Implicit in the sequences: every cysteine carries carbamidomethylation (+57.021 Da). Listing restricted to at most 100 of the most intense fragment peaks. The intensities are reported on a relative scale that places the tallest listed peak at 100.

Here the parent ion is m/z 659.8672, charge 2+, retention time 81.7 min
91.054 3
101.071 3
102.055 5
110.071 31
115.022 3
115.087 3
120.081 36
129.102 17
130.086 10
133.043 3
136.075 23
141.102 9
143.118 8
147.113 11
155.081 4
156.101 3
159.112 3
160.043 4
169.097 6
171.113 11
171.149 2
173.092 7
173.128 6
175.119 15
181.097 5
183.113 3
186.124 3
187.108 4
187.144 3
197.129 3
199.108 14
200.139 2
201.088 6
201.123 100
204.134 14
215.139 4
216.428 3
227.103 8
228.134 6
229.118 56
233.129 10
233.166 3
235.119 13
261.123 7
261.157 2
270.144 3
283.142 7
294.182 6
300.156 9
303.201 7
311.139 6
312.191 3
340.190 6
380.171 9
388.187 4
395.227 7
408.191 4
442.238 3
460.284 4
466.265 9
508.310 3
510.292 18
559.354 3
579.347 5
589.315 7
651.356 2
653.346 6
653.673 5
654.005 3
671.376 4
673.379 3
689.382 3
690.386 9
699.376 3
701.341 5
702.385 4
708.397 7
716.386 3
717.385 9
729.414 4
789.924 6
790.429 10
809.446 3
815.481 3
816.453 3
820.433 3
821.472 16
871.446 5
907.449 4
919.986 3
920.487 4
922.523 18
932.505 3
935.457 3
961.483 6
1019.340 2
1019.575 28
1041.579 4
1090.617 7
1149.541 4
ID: DIAPTLT(fo)LYVGK (90%)
Monoisotopic mass: 1317.7180 Da
Precursor error: +1.4 ppm
Intensity explained: 55%
Order taken from the database: D1-I2
Annotation: 147.11 y1, 204.13 y2, 303.20 y3, 466.27 y4, 579.35 y5, 708.40 y6, 821.47 y7, 922.52 y8, 1019.58 y9, 510.29 y9 2+, 1090.62 y10, 229.12 b2, 300.16 b3, 129.10 y1-H2O, 130.09 y1-NH3, 186.12 y2-H2O, 187.11 y2-NH3, 690.39 y6-H2O, 201.12 a2, 651.36 parent-NH3 2+, 141.10 int. AP-CO, 169.10 int. AP, 171.11 int. PT-CO, 181.10 int. PT-H2O, 187.14 int. TL-CO, 197.13 int. TL-H2O, 199.11 int. PT, 215.14 int. TL, 270.14 int. APT, 294.18 int. PTL-H2O, 312.19 int. PTL, 717.39 int. PTLT(fo)LY, 136.08 imm Y

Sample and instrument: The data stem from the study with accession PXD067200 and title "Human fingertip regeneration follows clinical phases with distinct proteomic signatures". The sample was obtained from Homo sapiens. Proteins were subjected to digestion with trypsin. For these measurements the instrument was Q Exactive HF.